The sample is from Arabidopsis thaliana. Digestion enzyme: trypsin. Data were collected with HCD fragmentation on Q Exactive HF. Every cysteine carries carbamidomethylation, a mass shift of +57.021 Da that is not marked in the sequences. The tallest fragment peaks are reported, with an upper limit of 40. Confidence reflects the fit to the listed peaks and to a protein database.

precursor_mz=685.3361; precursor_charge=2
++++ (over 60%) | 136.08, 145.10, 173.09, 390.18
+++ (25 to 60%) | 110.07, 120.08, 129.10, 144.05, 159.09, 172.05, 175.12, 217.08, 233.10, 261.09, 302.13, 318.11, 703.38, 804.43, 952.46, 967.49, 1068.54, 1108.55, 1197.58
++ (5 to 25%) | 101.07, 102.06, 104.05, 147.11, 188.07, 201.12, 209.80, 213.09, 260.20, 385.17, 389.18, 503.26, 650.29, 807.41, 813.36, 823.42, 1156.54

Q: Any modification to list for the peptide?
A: No reportable modification.

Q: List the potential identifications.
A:
1. TAETYTSLLHAY (almost certain)

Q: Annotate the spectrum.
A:
| m/z | ion |
|---|---|
| 145.10 | a2 |
| 173.09 | b2 |
| 136.08 | Y immonium |
| 390.18 | y3 |
| 804.43 | y7 |
| 302.13 | b3 |
| 967.49 | y8 |
| 110.07 | H immonium |
| 1068.54 | y9 |
| 703.38 | y6 |
| 1197.58 | y10 |
| 201.12 | int SL |
| 503.26 | y4 |
| 102.06 | E immonium |
| 385.17 | b4-H2O |

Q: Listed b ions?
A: b2 and b3.